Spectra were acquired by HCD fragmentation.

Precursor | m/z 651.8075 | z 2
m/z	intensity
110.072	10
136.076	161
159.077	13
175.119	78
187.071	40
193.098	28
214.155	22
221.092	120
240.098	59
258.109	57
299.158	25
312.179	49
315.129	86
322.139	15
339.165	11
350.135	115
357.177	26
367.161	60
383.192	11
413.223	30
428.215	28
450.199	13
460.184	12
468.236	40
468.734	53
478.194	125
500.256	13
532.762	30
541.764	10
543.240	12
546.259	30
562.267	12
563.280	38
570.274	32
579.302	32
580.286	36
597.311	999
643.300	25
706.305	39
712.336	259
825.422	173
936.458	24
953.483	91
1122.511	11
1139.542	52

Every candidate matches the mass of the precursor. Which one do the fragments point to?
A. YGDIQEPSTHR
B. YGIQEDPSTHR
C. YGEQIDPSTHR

YGEQIDPSTHR (C). The number of matched b and y ions is 11 for A, 12 for B and 16 for C.

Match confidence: confident, 99%
Identified fragments: y1 (175.12), y2 (312.18), y3 (413.22), y4 (500.26), y5 (597.31), y5^2+ (299.16), y6 (712.34), y7 (825.42), y8 (953.48), y9^2+ (541.76), y10 (1139.54), y10^2+ (570.27), b2 (221.09), b3 (350.14), b4 (478.19), b6 (706.31), y5-H2O (579.30), y5-NH3 (580.29), y8-NH3 (936.46), y8-H2O^2+ (468.24), y8-NH3^2+ (468.73), y9-H2O^2+ (532.76), y10-NH3 (1122.51), b4-H2O (460.18), a2 (193.10), a3 (322.14), a4 (450.20), precursor-NH3^2+ (643.30), int GE-CO (159.08), int GE (187.07), int EQ-H2O (240.10), int EQ (258.11), int GEQ (315.13), int QID (357.18), int GEQI (428.22), imm. H (110.07), imm. Y (136.08)